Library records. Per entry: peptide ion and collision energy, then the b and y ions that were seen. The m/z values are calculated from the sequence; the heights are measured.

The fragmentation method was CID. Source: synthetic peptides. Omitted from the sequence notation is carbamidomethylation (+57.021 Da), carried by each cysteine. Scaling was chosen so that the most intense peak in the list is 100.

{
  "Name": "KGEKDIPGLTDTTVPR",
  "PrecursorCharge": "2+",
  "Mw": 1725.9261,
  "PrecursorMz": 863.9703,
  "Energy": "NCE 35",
  "ms2": {"272.172": [2, "y2"],"315.166": [2, "b3"],"443.261": [9, "b4"],"558.288": [5, "b5"],"573.336": [21, "y5"],"671.372": [27, "b6"],"688.362": [3, "y6"],"706.891": [3, "y13++"],"768.425": [2, "b7"],"771.412": [2, "y14++"],"789.410": [5, "y7"],"799.923": [9, "y15++"],"825.446": [1, "b8"],"902.494": [2, "y8"],"938.531": [3, "b9"],"959.516": [5, "y9"],"1039.578": [3, "b10"],"1056.568": [100, "y10"],"1154.605": [16, "b11"],"1169.652": [23, "y11"],"1284.679": [12, "y12"],"1412.774": [2, "y13"],"1455.769": [5, "b14"]}
}

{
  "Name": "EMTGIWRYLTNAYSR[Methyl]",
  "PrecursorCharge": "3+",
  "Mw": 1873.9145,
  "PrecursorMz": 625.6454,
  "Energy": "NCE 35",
  "ms2": {"189.135": [4, "y1"],"261.090": [3, "b2"],"276.167": [7, "y2"],"312.659": [7, "y5++"],"362.138": [3, "b3"],"363.182": [8, "y6++"],"419.159": [4, "b4"],"437.716": [3, "b7++"],"439.230": [45, "y3"],"501.256": [7, "y8++"],"510.267": [38, "y4"],"519.247": [3, "b8++"],"532.244": [8, "b5"],"575.789": [20, "b9++"],"579.307": [15, "y9++"],"672.346": [100, "y10++"],"683.335": [2, "b11++"],"718.323": [6, "b6"],"718.853": [16, "b12++"],"725.358": [60, "y6"],"728.888": [8, "y11++"],"757.399": [11, "y12++"],"800.385": [5, "b13++"],"807.923": [51, "y13++"],"838.442": [7, "y7"],"873.443": [2, "y14++"],"874.424": [1, "b7"],"1001.505": [3, "y8"],"1037.487": [2, "b8"],"1150.571": [2, "b9"]}
}

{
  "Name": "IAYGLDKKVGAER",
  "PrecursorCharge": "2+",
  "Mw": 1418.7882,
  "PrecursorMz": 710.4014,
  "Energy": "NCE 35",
  "ms2": {"304.162": [1, "y2"],"330.195": [1, "y6++"],"348.192": [2, "b3"],"375.199": [2, "y3"],"394.243": [2, "y7++"],"405.213": [7, "b4"],"432.220": [26, "y4"],"508.298": [4, "y9++"],"518.297": [5, "b5"],"531.289": [25, "y5"],"536.809": [24, "y10++"],"558.824": [2, "b11++"],"618.341": [100, "y11++"],"633.324": [15, "b6"],"653.859": [37, "y12++"],"659.383": [29, "y6"],"761.419": [4, "b7"],"787.478": [71, "y7"],"889.514": [11, "b8"],"902.505": [29, "y8"],"988.583": [11, "b9"],"1015.589": [7, "y9"],"1045.604": [1, "b10"],"1072.611": [15, "y10"],"1116.641": [1, "b11"],"1235.674": [7, "y11"],"1245.684": [10, "b12"]}
}

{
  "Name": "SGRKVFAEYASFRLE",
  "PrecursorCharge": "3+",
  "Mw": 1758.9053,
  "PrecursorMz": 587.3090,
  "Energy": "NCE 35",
  "ms2": {"215.132": [1, "b4++"],"261.145": [5, "y2"],"264.666": [2, "b5++"],"301.162": [3, "b3"],"326.177": [1, "y5++"],"338.200": [6, "b6++"],"361.695": [2, "y6++"],"373.719": [10, "b7++"],"417.246": [9, "y3"],"429.257": [15, "b4"],"438.240": [17, "b8++"],"443.227": [4, "y7++"],"507.748": [3, "y8++"],"519.772": [46, "b9++"],"528.325": [19, "b5"],"543.267": [9, "y9++"],"555.291": [42, "b10++"],"564.314": [34, "y4"],"598.807": [11, "b11++"],"616.801": [3, "y10++"],"651.346": [100, "y5"],"666.335": [4, "y11++"],"672.341": [7, "b12++"],"675.394": [14, "b6"],"722.383": [80, "y6"],"730.383": [4, "y12++"],"746.431": [15, "b7"],"750.391": [16, "b13++"],"806.933": [33, "b14++"],"808.433": [2, "y13++"],"836.944": [1, "y14++"],"875.473": [16, "b8"],"885.446": [40, "y7"],"1014.489": [8, "y8"],"1038.537": [2, "b9"],"1085.526": [2, "y9"]}
}

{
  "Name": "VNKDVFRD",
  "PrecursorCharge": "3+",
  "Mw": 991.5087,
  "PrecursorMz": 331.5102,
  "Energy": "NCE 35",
  "ms2": {"134.045": [1, "y1"],"214.119": [1, "b2"],"219.111": [4, "y3++"],"229.124": [3, "b4++"],"268.645": [3, "y4++"],"278.658": [4, "b5++"],"290.146": [5, "y2"],"326.158": [8, "y5++"],"390.206": [16, "y6++"],"430.243": [5, "b7++"],"437.214": [18, "y3"],"447.227": [100, "y7++"],"457.241": [4, "b4"],"536.283": [2, "y4"],"556.309": [2, "b5"]}
}

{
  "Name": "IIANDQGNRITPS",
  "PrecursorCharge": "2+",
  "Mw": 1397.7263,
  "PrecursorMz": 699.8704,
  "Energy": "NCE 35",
  "ms2": {"203.103": [10, "y2"],"227.175": [2, "b2"],"298.213": [2, "b3"],"304.150": [9, "y3"],"412.255": [2, "b4"],"491.757": [3, "b9++"],"494.246": [4, "y9++"],"527.282": [4, "b5"],"548.299": [3, "b10++"],"551.268": [4, "y10++"],"573.336": [3, "y5"],"586.786": [10, "y11++"],"598.823": [33, "b11++"],"643.328": [4, "y12++"],"647.349": [45, "b12++"],"655.341": [6, "b6"],"687.378": [1, "y6"],"744.400": [5, "y7"],"826.405": [1, "b8"],"872.458": [6, "y8"],"982.506": [6, "b9"],"987.485": [2, "y9"],"1095.591": [26, "b10"],"1101.528": [4, "y10"],"1172.565": [7, "y11"],"1196.638": [100, "b11"]}
}

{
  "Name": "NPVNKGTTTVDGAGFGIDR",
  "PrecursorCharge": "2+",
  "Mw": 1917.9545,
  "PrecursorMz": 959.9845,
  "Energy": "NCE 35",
  "ms2": {"311.171": [7, "b3"],"460.251": [7, "y4"],"553.309": [7, "b5"],"607.320": [3, "y5"],"610.331": [3, "b6"],"664.341": [14, "y6"],"711.378": [3, "b7"],"747.881": [10, "y15++"],"792.400": [100, "y8"],"804.902": [28, "y16++"],"812.426": [3, "b8"],"854.437": [17, "y17++"],"902.963": [28, "y18++"],"907.427": [24, "y9"],"913.474": [3, "b9"],"1006.495": [14, "y10"],"1012.542": [7, "b10"],"1107.543": [14, "y11"],"1127.569": [45, "b11"],"1208.591": [14, "y12"],"1255.628": [3, "b13"],"1309.638": [10, "y13"],"1366.660": [52, "y14"],"1494.755": [10, "y15"],"1608.798": [10, "y16"],"1744.850": [7, "b18"]}
}